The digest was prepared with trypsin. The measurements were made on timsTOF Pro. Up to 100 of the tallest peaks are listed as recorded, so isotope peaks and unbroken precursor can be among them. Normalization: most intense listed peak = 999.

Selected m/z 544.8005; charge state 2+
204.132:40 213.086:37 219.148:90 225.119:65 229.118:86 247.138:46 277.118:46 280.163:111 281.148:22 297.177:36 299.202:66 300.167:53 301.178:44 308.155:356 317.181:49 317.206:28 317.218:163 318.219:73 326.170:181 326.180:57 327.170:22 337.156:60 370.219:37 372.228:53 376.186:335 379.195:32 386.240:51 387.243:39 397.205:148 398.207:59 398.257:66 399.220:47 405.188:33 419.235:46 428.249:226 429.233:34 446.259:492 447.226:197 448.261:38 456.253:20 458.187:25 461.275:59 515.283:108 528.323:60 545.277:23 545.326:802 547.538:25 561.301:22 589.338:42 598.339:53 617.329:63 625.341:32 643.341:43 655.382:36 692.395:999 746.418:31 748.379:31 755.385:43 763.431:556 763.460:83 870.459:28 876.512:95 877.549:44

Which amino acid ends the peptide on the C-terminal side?
K, lysine.

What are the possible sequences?
1. [-17.0265]-QTLAFVEIGK: almost certain

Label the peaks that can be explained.
y6 (692.395), y7 (763.431), y4 (446.259), b3-H2O (308.155), internal FVE (376.186), y4-H2O (428.249), b3 (326.170), y3 (317.218), b4 (397.205), y8 (876.512), internal VE (229.118), y3 M+1 (318.219), b4 M+1 (398.207), internal VEIG (399.220), b6 (643.341), y2 (204.132), b2 (213.086), y4-NH3 (429.233), b4-H2O (379.195), b3 M+1 (327.170)

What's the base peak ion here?
m/z 692.395 is labelled y6, which refers to the last 6 residues (FVEIGK), charge 1+.

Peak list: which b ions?
b2, b3, b4 and b6.

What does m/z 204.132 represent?
The peak at m/z 204.132 is assigned to y2, which represents the last 2 residues (GK), charge 1+.